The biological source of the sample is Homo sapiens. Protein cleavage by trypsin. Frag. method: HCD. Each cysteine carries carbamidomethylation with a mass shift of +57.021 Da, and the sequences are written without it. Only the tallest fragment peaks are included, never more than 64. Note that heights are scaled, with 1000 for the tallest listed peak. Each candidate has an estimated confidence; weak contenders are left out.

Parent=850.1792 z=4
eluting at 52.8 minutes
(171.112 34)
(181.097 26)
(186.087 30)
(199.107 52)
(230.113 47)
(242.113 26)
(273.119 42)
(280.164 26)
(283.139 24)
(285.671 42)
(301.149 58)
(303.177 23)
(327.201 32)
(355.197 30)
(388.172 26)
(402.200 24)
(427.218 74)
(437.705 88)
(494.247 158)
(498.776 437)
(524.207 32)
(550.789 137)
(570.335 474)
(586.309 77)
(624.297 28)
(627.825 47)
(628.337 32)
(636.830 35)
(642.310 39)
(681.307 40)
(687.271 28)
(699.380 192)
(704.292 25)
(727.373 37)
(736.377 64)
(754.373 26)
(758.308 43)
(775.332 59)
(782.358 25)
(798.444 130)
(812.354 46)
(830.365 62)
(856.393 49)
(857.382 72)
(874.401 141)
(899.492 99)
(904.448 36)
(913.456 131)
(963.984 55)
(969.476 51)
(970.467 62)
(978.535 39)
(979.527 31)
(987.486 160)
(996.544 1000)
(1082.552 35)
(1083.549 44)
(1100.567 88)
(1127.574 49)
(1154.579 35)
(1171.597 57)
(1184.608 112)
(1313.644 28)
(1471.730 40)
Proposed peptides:
* QGSPNGYAVLLATQATPSGLGTEGMPTVEPGLQR	0.99
Formula: C146H237N41O50S
Calculated monoisotopic mass: 3396.6984 Da
Cleavages seen: 19 of 33
Protein match: Putative RNA-binding protein 15B (RBM15B, Q8NDT2)
Residues: 785-818
Protein's organism: Homo sapiens
Measured neutral mass: 3396.688 Da
Fragment matches: 996.544 (y_9) | 570.335 (y_5) | 498.776 (y_9²⁺) | 699.380 (y_6) | 987.486 (b_10) | 874.401 (b_9) | 913.456 (y_18²⁺) | 798.444 (y_7) | 1184.608 (y_11) | 899.492 (y_8) | 1100.567 (b_11) | 427.218 (internal PTVE) | 857.382 (b_9-NH3) | 970.467 (b_10-NH3) | 775.332 (b_8) | 301.149 (internal ATQ) | 1171.597 (b_12) | 963.984 (y_19²⁺) | 199.107 (internal TP) | 969.476 (b_10-H2O) | 1127.574 (y_10) | 856.393 (b_9-H2O) | 230.113 (internal TQ) | 1083.549 (b_11-NH3) | 758.308 (b_8-NH3) | 285.671 (y_5²⁺) | 273.119 (b_3) | 1471.730 (b_15) | 978.535 (y_9-H2O) | 904.448 (y_18-H2O²⁺) | 1082.552 (b_11-H2O) | 1154.579 (b_12-NH3) | 171.112 (internal AV) | 524.207 (b_6-NH3) | 979.527 (y_9-NH3) | 186.087 (b_2) | 355.197 (internal PSGL) | 687.271 (b_7-NH3) | 1313.644 (y_12) | 242.113 (internal GSP) | 181.097 (internal TP-H2O) | 704.292 (b_7) | 283.139 (internal ATQ-H2O) | 402.200 (internal TQAT) | 303.177 (y_2)